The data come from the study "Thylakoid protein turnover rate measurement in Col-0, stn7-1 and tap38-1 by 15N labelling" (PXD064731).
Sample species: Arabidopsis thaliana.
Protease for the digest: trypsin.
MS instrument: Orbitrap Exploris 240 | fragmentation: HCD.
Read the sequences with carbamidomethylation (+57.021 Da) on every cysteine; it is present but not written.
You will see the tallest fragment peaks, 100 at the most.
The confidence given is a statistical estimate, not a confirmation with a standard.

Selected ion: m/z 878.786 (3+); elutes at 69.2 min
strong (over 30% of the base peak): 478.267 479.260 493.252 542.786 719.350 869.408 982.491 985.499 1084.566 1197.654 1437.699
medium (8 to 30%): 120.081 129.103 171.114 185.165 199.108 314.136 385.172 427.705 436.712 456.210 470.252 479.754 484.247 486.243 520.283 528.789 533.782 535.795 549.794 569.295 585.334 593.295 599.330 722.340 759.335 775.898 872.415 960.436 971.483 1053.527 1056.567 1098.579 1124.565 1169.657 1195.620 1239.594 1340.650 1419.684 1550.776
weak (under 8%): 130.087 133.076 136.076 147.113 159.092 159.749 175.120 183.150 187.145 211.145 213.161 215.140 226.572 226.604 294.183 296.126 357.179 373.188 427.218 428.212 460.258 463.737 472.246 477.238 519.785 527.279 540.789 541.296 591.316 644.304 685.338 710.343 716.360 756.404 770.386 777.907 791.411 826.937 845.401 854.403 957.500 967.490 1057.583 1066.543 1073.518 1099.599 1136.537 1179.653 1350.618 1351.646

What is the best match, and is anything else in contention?
#1 EKRDDDLLVLPTDAALFEDPSFK	firm, 99%

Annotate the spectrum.
immonium F: 120.08
y1-H2O: 129.10
y1-NH3: 130.09
y1: 147.11
internal PT-CO: 171.11
internal LP-CO: 183.15
internal LV-CO: 185.17
internal PT: 199.11
internal LP: 211.15
internal LV: 213.16
y2: 294.18
internal PTD-H2O: 296.13
internal PTD: 314.14
internal PTDA: 385.17
internal LPTD: 427.22
b7-H2O++: 427.71
b7++: 436.71
internal PTDAA: 456.21
y4-H2O: 460.26
y4: 478.27
b8-H2O++: 484.25
b8++: 493.25
b9-H2O++: 533.78
b9++: 542.79
internal PTDAAL: 569.30
y5: 593.30
b10++: 599.33
b5: 644.30
y13-H2O++: 710.34
y13++: 719.35
y6: 722.34
b6: 759.34
y14++: 775.90
b14++: 791.41
b15++: 826.94
b7-H2O: 854.40
y7: 869.41
b7: 872.42
a8: 957.50
b8-H2O: 967.49
y8: 982.49
b8: 985.50
y9: 1053.53
a9: 1056.57
b9: 1084.57
y10: 1124.57
a10: 1169.66
b10-H2O: 1179.65
b10: 1197.65
y11: 1239.59
y12: 1340.65
y13-H2O: 1419.68
y13: 1437.70
y14: 1550.78

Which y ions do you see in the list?
y1, y2, y4, y5, y6, y7, y8, y9, y10, y11, y12, y13 and y14.